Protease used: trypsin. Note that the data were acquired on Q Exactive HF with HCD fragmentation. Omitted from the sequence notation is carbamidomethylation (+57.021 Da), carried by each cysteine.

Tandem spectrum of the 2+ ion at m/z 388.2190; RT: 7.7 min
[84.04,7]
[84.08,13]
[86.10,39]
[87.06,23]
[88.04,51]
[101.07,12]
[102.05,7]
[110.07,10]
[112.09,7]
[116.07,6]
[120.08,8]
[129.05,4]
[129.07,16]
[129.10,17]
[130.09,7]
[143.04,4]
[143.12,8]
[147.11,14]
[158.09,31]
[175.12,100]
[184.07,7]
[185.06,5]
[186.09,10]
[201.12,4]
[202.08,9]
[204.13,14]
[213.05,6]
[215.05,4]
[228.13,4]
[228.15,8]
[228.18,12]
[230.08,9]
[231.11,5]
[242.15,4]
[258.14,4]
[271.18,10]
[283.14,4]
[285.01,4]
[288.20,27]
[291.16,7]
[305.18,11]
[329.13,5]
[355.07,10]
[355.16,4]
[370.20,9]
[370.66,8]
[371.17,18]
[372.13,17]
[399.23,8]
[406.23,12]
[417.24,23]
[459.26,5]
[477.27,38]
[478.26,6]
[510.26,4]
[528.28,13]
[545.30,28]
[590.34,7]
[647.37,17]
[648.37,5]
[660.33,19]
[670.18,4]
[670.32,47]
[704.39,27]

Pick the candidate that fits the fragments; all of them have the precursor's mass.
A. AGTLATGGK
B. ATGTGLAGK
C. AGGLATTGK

Answer: C

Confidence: secure
Fragment annotation: 84.08 [K-17 immonium], 86.10 [L/I immonium], 101.07 [a2], 129.07 [b2], 129.10 [y1-18], 130.09 [y1-17], 147.11 [y1], 158.09 [a3], 186.09 [b3], 204.13 [y2], 228.13 [internal-GGL], 242.15 [internal-GLA], 305.18 [y3], 406.23 [y4], 459.26 [y5-18], 477.27 [y5], 647.37 [y7], 704.39 [y8]